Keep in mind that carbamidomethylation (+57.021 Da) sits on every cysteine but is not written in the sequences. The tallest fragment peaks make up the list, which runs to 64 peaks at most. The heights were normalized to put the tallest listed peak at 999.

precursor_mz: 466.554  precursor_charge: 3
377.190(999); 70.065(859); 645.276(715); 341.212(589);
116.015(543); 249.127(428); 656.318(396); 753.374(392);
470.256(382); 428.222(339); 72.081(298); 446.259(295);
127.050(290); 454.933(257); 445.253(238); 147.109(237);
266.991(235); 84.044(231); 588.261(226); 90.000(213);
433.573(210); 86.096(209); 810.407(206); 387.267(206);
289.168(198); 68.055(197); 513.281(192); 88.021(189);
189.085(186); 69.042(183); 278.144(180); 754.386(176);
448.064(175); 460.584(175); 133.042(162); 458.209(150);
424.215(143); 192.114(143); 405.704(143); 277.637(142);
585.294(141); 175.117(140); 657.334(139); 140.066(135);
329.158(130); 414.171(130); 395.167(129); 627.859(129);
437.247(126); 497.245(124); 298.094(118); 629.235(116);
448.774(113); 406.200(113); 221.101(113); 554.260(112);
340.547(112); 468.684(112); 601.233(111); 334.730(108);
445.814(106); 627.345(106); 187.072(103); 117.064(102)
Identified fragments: {"y3": 341.212, "y4": 470.256, "y5": 585.294, "y6": 656.318, "y7": 753.374, "y7++": 377.190, "y8": 810.407, "y8++": 405.704, "b3": 329.158, "b4": 428.222, "b5": 588.261, "b6": 645.276, "immonium P": 70.065, "immonium V": 72.081, "immonium E-H2O": 84.044, "immonium C(cam)": 133.042}
ID: RGDVCGPADEPPK - firm
Modifications: only the fixed ones
Share of listed intensity explained: 43%
Bonds covered: 8 of 12
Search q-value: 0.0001
Taxon: Haloferax mediterranei
Neutral mass: 1396.640 Da
Residues the ladder does not order: R1-D3, P11-K13

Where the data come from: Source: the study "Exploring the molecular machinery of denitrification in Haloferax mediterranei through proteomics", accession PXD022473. The biological source of the sample is Haloferax mediterranei ATCC 33500. The sample: strain: R-4 (ATCC 33500); material: membrane fraction (detergent micelles); genotype: wild type; treatment: anaerobic with 50 mM nitrate (denitrifying); time: 6 days anaerobic incubation; medium: 20% salt water with 0.5% yeast extract; extract: Triton X-100 solubilised membrane proteins; method: reversed-phase peptide LC, positive ESI QTOF, Auto MS/MS. Digestion enzyme: trypsin. The method of fragmentation was CID.